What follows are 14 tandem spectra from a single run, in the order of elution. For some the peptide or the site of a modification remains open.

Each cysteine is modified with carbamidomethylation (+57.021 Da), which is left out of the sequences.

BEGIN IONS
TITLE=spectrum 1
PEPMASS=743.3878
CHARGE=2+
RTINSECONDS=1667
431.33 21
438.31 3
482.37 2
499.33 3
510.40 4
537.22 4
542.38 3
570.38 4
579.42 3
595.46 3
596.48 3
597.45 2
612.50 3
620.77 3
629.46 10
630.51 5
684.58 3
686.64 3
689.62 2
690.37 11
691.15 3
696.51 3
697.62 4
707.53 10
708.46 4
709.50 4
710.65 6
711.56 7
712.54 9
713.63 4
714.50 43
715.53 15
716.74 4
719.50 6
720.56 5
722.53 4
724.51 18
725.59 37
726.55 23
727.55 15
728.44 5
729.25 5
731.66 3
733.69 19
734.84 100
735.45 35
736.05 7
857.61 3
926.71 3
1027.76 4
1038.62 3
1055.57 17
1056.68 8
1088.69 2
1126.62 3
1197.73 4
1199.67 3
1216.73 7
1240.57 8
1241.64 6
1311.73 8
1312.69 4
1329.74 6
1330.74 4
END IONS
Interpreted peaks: 734.84 (prec-H2O^2+) | 714.50 (a7) | 431.33 (y4) | 724.51 (b7-H2O) | 1055.57 (b10) | 629.46 (b6) | 1056.68 (b10 13C) | 1216.73 (y12) | 1329.74 (y13) | 630.51 (b6 13C) | 1197.73 (b12) | 1330.74 (y13 13C) | 1126.62 (b11) | 857.61 (y8) | 1038.62 (b10-NH3) | 1199.67 (y12-NH3) | 438.31 (b4-NH3) | 612.50 (b6-NH3) | 1088.69 (y11)
Call: RLQGSSLPSEAANR, highly likely, 90%

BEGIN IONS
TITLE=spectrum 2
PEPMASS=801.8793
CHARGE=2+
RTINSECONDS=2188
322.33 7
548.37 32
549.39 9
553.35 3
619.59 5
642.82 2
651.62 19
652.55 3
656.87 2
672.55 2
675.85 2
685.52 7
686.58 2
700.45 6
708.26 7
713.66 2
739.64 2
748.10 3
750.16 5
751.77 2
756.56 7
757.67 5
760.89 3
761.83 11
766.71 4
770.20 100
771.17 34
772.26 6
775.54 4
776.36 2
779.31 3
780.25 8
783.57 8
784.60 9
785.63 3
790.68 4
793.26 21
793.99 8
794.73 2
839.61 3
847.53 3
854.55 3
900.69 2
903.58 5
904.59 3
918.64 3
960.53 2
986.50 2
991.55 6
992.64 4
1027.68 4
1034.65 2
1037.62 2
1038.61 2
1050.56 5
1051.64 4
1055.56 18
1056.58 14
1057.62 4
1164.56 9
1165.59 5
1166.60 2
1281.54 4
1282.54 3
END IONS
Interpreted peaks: 548.37 (y4) | 793.26 (prec-H2O^2+) | 651.62 (y10^2+) | 1055.56 (b9) | 1056.58 (b9 13C) | 549.39 (y4 13C) | 1164.56 (y9) | 756.56 (y6) | 685.52 (y5) | 322.33 (y2) | 700.45 (b6) | 903.58 (y7) | 1050.56 (y8) | 1165.59 (y9 13C) | 1051.64 (y8 13C) | 918.64 (b8) | 553.35 (b5) | 904.59 (y7 13C) | 847.53 (b7) | 1037.62 (b9-H2O) | 686.58 (y5 13C)
Call: TSIHNFM[+15.9949]AHPEFR, almost certain, 99%

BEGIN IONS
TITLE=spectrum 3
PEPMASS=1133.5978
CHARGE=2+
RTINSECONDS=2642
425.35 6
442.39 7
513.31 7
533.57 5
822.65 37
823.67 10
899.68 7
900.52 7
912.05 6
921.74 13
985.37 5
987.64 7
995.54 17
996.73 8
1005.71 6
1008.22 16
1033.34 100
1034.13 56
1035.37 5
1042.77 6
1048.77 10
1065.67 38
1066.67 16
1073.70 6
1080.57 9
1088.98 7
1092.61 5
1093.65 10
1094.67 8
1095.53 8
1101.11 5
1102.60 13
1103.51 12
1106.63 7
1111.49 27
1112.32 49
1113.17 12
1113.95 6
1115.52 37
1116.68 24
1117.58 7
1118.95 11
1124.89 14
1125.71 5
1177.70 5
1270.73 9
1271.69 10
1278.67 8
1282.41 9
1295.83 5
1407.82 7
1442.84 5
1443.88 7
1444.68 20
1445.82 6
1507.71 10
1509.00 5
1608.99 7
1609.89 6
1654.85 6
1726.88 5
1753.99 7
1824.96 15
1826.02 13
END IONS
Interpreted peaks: 1065.67 (y10) | 822.65 (y8) | 1444.68 (b12) | 1066.67 (y10 13C) | 1824.96 (b16) | 1124.89 (prec-H2O^2+) | 1826.02 (b16 13C) | 1507.71 (y14-NH3) | 1048.77 (y10-NH3) | 1271.69 (b11-NH3) | 823.67 (y8 13C) | 1270.73 (b11-H2O) | 1278.67 (y12-NH3) | 442.39 (y4) | 1608.99 (y15-NH3) | 425.35 (y4-NH3) | 912.05 (y17-H2O^2+) | 1609.89 (y15-NH3 13C) | 1654.85 (b14) | 1445.82 (b12 13C) | 1295.83 (y12) | 533.57 (y10^2+) | 1177.70 (y11-NH3)
Call: VYYSQTTQTESRPLVAPGIR, highly likely, 90%

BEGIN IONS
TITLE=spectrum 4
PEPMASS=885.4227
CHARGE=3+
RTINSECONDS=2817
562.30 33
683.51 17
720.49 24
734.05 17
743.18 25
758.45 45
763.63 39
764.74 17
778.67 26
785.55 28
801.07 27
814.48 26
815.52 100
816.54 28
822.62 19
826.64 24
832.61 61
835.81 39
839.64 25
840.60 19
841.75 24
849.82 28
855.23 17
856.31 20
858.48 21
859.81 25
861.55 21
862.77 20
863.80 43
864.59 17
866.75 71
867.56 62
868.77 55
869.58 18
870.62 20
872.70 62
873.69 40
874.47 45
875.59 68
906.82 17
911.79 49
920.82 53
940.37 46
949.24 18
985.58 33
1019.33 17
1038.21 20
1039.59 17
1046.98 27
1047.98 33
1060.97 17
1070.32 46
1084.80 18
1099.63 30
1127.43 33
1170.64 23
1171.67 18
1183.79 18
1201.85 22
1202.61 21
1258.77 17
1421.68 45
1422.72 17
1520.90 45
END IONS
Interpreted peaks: 815.52 (y8) | 920.82 (b19^2+) | 1070.32 (y22^2+) | 758.45 (y7) | 863.80 (b18^2+) | 835.81 (b17^2+) | 985.58 (y10) | 562.30 (y5) | 1099.63 (y11) | 816.54 (y8 13C) | 785.55 (y16^2+) | 1046.98 (b22^2+) | 778.67 (b16^2+) | 743.18 (b15^2+) | 826.64 (b17-H2O^2+) | 1170.64 (y12) | 1038.21 (b22-H2O^2+) | 949.24 (b20^2+) | 1171.67 (y12 13C) | 1183.79 (b25^2+) | 734.05 (b15-H2O^2+)
Call: SGLEEPGKDGDGQTLANGLGPVGESNR, highly likely, 90%

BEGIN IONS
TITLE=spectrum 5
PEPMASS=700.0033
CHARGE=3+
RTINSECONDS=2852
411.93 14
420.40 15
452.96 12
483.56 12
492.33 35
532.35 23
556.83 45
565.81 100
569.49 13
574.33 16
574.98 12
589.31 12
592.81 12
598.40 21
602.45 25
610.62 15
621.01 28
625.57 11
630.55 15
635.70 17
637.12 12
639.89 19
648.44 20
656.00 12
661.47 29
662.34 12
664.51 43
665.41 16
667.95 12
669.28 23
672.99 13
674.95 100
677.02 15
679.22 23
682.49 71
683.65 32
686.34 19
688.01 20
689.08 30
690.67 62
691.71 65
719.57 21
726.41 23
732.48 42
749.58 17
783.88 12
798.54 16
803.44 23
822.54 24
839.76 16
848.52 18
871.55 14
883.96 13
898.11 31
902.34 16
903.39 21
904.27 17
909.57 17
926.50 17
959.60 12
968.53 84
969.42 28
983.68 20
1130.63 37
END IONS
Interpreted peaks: 565.81 (y10^2+) | 674.95 (b14-H2O^2+) | 968.53 (b10) | 732.48 (y6) | 1130.63 (y10) | 898.11 (b18^2+) | 661.47 (y5) | 969.42 (b10 13C) | 803.44 (y7) | 532.35 (y4) | 726.41 (b8) | 719.57 (b15^2+) | 648.44 (b13^2+) | 848.52 (b17^2+) | 630.55 (y11^2+) | 662.34 (y5 13C) | 783.88 (b16^2+) | 452.96 (y8^2+)
Call: VPGSAEGQLEPETAAEEVER, almost certain, 99%

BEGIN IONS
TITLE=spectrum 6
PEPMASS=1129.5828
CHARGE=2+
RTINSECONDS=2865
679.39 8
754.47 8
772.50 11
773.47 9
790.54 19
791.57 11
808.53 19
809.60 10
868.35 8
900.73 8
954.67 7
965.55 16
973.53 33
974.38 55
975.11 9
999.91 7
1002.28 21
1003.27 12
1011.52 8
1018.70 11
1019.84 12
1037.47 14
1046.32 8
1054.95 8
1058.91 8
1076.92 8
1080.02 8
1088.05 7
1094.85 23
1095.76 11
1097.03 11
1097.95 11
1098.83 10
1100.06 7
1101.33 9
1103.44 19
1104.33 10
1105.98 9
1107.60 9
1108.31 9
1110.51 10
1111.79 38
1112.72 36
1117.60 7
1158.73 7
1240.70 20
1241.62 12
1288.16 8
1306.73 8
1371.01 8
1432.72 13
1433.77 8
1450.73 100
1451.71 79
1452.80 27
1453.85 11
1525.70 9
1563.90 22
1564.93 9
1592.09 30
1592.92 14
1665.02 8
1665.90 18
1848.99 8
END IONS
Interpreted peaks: 1450.73 (y15) | 1451.71 (y15 13C) | 973.53 (y20^2+) | 1563.90 (y16) | 1002.28 (y21^2+) | 1240.70 (y13) | 808.53 (b9) | 790.54 (b9-H2O) | 1241.62 (y13 13C) | 791.57 (b9-H2O 13C) | 1018.70 (b11) | 809.60 (b9 13C) | 1101.33 (y23^2+) | 1564.93 (y16 13C) | 1848.99 (y19) | 1665.02 (y17) | 679.39 (y7) | 954.67 (y10) | 1158.73 (b13-H2O)
Call: GPTGPPSTLPLGTQTSSGSSTLSK, highly likely, 90%

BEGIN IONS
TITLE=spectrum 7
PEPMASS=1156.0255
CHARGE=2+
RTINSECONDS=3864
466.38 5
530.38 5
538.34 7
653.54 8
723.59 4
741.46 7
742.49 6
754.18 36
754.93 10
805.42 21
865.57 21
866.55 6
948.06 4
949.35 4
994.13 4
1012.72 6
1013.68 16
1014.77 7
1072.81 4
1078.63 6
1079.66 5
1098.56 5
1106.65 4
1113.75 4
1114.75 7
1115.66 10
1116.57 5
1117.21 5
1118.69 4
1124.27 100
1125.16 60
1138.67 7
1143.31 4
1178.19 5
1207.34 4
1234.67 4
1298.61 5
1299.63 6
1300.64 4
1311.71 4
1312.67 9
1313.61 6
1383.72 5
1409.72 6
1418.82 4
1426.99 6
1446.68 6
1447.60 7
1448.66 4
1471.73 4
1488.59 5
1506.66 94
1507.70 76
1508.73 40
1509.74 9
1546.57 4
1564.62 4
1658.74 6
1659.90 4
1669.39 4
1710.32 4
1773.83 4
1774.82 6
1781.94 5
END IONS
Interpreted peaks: 1506.66 (y12) | 1507.70 (y12 13C) | 754.18 (y12^2+) | 865.57 (y7) | 805.42 (b7) | 1312.67 (y10) | 653.54 (y5) | 538.34 (y4) | 866.55 (y7 13C) | 1299.63 (b11) | 1658.74 (b14) | 1446.68 (b12) | 1313.61 (y10 13C) | 1409.72 (y11) | 530.38 (b5) | 1781.94 (y14) | 1300.64 (b11 13C) | 1659.90 (b14 13C) | 1773.83 (b15) | 948.06 (y15^2+)
Call: GM[+15.9949]VLLCDPPYHFPDDLSYR, almost certain, 99%

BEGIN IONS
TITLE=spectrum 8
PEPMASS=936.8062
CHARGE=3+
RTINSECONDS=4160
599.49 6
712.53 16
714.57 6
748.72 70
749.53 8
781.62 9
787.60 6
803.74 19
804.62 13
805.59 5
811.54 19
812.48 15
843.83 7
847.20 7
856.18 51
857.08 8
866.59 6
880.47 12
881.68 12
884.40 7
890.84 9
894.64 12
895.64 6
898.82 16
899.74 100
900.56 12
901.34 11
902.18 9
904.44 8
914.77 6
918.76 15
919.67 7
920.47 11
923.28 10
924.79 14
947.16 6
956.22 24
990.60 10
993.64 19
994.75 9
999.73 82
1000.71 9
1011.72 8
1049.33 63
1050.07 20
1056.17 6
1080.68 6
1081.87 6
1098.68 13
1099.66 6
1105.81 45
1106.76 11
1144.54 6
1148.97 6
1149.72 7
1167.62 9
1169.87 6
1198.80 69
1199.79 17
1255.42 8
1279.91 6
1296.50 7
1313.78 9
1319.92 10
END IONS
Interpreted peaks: 899.74 (y17^2+) | 999.73 (y19^2+) | 748.72 (y14^2+) | 1198.80 (y22^2+) | 1049.33 (y20^2+) | 856.18 (y16^2+) | 1105.81 (y21^2+) | 956.22 (y18^2+) | 993.64 (b9-H2O) | 811.54 (b7) | 712.53 (b6) | 1098.68 (b10) | 1319.92 (y24^2+) | 1167.62 (b11-H2O) | 994.75 (b9-H2O 13C) | 1313.78 (b12) | 1011.72 (b9) | 904.44 (y9) | 1099.66 (b10 13C) | 599.49 (b5)
Call: VAEIWIVSLSSQPIDHEDSAMQAGPK, highly likely, 90%

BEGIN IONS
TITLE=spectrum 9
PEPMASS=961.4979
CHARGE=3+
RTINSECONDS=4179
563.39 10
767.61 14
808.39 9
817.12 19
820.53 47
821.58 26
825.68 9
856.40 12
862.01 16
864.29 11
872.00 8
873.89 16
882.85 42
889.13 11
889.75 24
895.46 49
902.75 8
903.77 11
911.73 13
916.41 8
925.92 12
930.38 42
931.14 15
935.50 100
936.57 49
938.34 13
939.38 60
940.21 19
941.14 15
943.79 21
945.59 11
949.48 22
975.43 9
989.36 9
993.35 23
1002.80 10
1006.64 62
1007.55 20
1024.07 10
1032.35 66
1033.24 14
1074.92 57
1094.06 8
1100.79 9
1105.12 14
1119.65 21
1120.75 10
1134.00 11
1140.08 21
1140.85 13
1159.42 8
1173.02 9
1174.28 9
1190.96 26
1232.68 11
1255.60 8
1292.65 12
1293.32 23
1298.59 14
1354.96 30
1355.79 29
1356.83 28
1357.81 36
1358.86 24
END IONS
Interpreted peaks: 935.50 (y7) | 1032.35 (b20^2+) | 1006.64 (y8) | 939.38 (b18^2+) | 936.57 (y7 13C) | 820.53 (y6) | 882.85 (b17^2+) | 930.38 (b18-H2O^2+) | 1354.96 (b25^2+) | 821.58 (y6 13C) | 1119.65 (y9) | 1007.55 (y8 13C) | 1298.59 (b24^2+) | 1292.65 (b12) | 1134.00 (y20^2+) | 1232.68 (y10) | 1120.75 (y9 13C) | 563.39 (y4) | 975.43 (y17^2+)
Call: LLVHGPTSETEQATSVLLADPCFQLR, highly likely, 90%

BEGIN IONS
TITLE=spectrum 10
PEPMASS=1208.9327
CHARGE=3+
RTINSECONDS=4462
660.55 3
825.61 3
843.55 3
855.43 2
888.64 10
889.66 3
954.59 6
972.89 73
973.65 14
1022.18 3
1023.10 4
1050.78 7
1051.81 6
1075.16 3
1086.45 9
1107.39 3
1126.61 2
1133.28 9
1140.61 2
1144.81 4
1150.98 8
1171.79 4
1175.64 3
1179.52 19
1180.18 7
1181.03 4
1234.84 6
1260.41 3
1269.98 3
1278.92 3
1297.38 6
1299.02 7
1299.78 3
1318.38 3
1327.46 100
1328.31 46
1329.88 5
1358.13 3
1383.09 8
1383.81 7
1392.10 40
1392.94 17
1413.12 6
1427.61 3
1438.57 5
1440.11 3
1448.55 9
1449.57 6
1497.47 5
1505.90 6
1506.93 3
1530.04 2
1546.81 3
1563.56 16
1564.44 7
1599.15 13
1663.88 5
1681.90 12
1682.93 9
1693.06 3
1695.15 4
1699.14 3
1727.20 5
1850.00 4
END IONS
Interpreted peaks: 1327.46 (y25^2+) | 972.89 (y17^2+) | 1392.10 (y26^2+) | 1179.52 (y22^2+) | 1563.56 (y29^2+) | 1599.15 (y30^2+) | 1681.90 (b17) | 888.64 (y15^2+) | 1682.93 (b17 13C) | 1086.45 (y20^2+) | 1133.28 (y32^3+) | 1448.55 (y27^2+) | 1383.09 (y26-H2O^2+) | 1150.98 (y21^2+) | 1050.78 (y19^2+) | 954.59 (b9-H2O) | 1505.90 (y28^2+) | 1413.12 (y12) | 1850.00 (b19) | 660.55 (y5) | 1699.14 (y32^2+) | 1107.39 (b22^2+) | 1022.18 (y18^2+) | 1278.92 (y24^2+) | 825.61 (b8-H2O) | 843.55 (b8)
Call: EVSLADDIEPAQGEAGVPAPHENPTAQQIMQLLR, almost certain, 99%

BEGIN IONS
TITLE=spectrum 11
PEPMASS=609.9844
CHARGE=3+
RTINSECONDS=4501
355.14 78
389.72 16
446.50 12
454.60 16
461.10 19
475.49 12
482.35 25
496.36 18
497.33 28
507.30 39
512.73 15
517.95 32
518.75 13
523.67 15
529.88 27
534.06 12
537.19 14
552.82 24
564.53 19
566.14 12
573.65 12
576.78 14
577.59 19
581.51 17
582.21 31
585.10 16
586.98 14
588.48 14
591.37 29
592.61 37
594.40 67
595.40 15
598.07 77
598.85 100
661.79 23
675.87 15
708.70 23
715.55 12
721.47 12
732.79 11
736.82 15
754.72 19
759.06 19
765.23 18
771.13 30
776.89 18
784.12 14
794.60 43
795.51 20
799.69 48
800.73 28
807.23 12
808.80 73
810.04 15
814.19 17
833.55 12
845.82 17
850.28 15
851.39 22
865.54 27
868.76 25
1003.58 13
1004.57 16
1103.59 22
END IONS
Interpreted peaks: 808.80 (y15^2+) | 594.40 (y6) | 794.60 (y8) | 507.30 (y5) | 517.95 (b9^2+) | 865.54 (y9) | 482.35 (b8^2+) | 661.79 (b12^2+) | 795.51 (y8 13C) | 595.40 (y6 13C)
Call: VLTFPEYIASLSDSGTK, highly likely, 90%

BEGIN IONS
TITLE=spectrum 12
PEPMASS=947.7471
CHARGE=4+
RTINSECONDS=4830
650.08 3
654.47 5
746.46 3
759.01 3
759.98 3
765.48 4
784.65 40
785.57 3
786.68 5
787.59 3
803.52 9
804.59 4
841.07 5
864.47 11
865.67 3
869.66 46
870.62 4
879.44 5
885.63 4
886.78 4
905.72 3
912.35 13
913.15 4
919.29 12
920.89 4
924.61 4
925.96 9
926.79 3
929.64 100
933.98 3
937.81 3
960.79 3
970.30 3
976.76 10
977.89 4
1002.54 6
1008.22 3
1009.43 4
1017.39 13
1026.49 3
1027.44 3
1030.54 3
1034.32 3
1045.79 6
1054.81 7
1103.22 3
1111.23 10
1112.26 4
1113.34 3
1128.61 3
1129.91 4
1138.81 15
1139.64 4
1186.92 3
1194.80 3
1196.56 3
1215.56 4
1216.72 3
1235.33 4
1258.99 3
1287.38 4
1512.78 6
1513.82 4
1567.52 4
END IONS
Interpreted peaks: 869.66 (y19^2+) | 784.65 (y17^2+) | 1138.81 (y24^2+) | 1017.39 (b20-H2O^2+) | 919.29 (b18^2+) | 864.47 (b9) | 976.76 (y21^2+) | 1111.23 (b22^2+) | 925.96 (y20^2+) | 803.52 (y7) | 1512.78 (b15) | 1002.54 (y10) | 654.47 (b7) | 1215.56 (b12) | 1513.82 (b15 13C) | 1287.38 (y27^2+) | 804.59 (y7 13C) | 746.46 (y6) | 1128.61 (b11) | 1027.44 (b10) | 1216.72 (b12 13C)
Call: EGSVAPLPLYTSPSLPNITLGLPATGPAAGAAGQQDAER, highly likely, 90%

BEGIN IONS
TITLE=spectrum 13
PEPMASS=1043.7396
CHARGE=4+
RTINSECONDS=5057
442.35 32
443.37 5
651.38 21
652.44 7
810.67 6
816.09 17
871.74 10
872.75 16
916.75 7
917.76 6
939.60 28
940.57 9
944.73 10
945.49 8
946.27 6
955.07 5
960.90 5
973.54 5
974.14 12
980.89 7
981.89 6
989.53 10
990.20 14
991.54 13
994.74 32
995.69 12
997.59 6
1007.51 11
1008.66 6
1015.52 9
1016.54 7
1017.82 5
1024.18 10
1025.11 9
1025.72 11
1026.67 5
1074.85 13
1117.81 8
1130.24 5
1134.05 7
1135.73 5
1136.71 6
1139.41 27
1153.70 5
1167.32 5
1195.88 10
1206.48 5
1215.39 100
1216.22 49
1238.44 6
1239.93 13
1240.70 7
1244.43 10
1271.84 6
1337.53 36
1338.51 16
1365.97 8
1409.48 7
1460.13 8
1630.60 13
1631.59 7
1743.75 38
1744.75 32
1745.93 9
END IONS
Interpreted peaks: 1215.39 (y24^2+) | 1743.75 (b16) | 442.35 (y4) | 1744.75 (b16 13C) | 939.60 (y19^2+) | 816.09 (b15^2+) | 1630.60 (b15) | 1007.51 (y9) | 989.53 (y9-H2O) | 1015.52 (b10) | 1117.81 (y22^2+) | 1016.54 (b10 13C) | 1631.59 (b15 13C) | 1008.66 (y9 13C) | 1136.71 (y10) | 1271.84 (y25^2+) | 443.37 (y4 13C)
Call: GQEEGGGWDVEEDLELPPELDVPSGVSGSAEDGFFVPPTK, about even, 60%

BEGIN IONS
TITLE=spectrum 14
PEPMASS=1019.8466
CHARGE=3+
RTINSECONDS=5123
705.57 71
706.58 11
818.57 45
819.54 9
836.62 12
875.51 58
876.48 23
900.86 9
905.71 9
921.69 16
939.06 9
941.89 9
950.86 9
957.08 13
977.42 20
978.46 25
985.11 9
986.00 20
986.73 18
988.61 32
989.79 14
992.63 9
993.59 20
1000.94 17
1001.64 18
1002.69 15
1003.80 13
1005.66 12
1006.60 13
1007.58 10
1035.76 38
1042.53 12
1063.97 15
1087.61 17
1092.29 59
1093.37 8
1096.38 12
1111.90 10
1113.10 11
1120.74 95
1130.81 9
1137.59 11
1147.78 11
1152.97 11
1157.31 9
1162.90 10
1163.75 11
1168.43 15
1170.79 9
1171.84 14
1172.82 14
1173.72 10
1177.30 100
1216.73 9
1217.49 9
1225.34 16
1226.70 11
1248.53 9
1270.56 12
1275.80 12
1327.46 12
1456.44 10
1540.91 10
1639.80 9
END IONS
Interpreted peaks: 1177.30 (b22^2+) | 1120.74 (b21^2+) | 705.57 (y6) | 1092.29 (b20^2+) | 875.51 (y8) | 818.57 (y7) | 1035.76 (b19^2+) | 988.61 (y9) | 876.48 (y8 13C) | 986.00 (b18^2+) | 1087.61 (y10) | 921.69 (b17^2+) | 989.79 (y9 13C) | 1270.56 (b12) | 1042.53 (b10) | 706.58 (y6 13C) | 1137.59 (b11-H2O) | 1456.44 (b27^2+) | 1216.73 (y11) | 819.54 (y7 13C)
Call: DSVLGDRGEIIDPFVEVEVIGLPVDCSK, highly likely, 90%

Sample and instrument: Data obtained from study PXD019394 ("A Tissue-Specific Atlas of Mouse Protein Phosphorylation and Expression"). The sample is from Mus musculus. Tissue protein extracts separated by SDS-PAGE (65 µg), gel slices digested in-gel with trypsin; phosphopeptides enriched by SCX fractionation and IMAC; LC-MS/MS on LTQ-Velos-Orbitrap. Sample conditions: run type: fraction series; material: brain; extract: whole proteome, in-gel tryptic digest; fraction: 4. Proteolysis was carried out with trypsin. MS/MS fragmentation: CID. The fragment scans are low resolution (about ±0.5 m/z).